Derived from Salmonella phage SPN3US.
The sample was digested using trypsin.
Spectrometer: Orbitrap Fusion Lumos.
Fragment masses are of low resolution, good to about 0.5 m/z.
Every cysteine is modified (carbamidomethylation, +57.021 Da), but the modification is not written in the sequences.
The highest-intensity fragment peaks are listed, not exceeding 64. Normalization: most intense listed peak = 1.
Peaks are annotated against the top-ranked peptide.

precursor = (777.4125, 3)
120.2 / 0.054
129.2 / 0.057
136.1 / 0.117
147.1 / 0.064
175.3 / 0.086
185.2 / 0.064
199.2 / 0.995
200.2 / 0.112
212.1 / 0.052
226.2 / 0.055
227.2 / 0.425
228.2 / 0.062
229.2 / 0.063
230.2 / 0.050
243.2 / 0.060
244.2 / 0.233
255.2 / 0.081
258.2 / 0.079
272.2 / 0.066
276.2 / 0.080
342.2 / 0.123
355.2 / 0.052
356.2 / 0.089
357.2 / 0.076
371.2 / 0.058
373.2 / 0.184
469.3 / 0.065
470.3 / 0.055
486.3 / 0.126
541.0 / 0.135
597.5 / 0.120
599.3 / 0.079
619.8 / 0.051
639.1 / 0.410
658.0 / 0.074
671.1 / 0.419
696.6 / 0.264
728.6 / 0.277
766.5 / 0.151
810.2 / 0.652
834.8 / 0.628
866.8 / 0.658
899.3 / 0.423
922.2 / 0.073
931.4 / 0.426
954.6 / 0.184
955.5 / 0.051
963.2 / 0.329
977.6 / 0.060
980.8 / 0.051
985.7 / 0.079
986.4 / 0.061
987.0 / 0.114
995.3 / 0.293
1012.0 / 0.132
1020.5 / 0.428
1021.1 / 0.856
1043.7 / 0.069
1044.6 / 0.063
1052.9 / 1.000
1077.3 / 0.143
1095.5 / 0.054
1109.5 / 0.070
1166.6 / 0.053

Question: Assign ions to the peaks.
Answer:
- y_1+ +R, 175.3
- y_2+ +P, 272.2
- y_7+, 766.5
- y_10++ +SAR, 541.0
- y_11++ +L, 597.5
- y_12++ +M(ox), 671.1
- y_13++ +D, 728.6
- y_13+++, 486.3
- y_14++ +Y, 810.2
- y_15++ +L, 866.8
- y_16++ +E, 931.4
- y_17++ +Q, 995.3
- y_18++ +D, 1052.9
- b_2+ +II, 227.2
- b_3+ +D, 342.2
- b_5+ +QE, 599.3
- y_2-NH3+, 255.2
- y_18-H2O++, 1043.7
- b_18-H2O++, 1021.1
- a_2+, 199.2
- immonium Y, 136.1

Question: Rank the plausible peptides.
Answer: IIDQELYDM(ox)LSARPLGVQPR [0.99]

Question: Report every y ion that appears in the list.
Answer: y1, y2, y7, y10, y11, y12, y13, y14, y15, y16, y17 and y18.

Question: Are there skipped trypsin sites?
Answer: It has none.

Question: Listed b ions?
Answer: b2, b3 and b5.

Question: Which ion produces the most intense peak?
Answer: m/z 1052.9 corresponds to y_18++, i.e. the last 18 residues (DQELYDMLSARPLGVQPR), charge 2+.